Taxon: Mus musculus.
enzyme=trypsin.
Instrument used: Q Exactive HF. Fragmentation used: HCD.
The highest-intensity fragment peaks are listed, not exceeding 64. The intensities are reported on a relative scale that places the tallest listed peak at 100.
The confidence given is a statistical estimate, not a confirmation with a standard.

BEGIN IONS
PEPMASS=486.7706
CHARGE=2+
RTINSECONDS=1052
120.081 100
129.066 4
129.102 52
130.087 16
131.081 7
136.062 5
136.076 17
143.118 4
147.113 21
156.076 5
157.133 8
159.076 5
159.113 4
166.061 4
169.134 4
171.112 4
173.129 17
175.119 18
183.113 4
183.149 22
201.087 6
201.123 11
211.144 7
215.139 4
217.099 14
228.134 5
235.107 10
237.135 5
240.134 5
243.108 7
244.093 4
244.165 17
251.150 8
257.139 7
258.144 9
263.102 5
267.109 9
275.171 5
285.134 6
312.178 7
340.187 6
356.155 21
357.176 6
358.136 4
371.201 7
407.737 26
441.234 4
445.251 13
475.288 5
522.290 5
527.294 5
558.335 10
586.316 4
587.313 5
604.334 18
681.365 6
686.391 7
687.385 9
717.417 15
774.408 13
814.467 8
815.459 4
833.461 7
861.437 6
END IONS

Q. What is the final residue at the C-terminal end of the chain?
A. That is lysine (K).

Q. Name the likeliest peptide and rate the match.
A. GTPLETVQK
Est. probability: 99%

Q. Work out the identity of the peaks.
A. y1-H2O at 129.102 | y7++ at 407.737 | y1 at 147.113 | y5 at 604.334 | y1-NH3 at 130.087 | y6 at 717.417 | y2-NH3 at 258.144 | y7 at 814.467 | a2 at 131.081 | internal PLE at 340.187 | a3 at 228.134 | y4 at 475.288 | y2 at 275.171 | b2 at 159.076 | internal TPLE at 441.234 | y5-H2O at 586.316

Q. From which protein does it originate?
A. NADH dehydrogenase [ubiquinone] 1 beta subcomplex subunit 3 (Ndufb3, Q9CQZ6), residues 32 to 40.

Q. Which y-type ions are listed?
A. y1, y2, y4, y5, y6 and y7.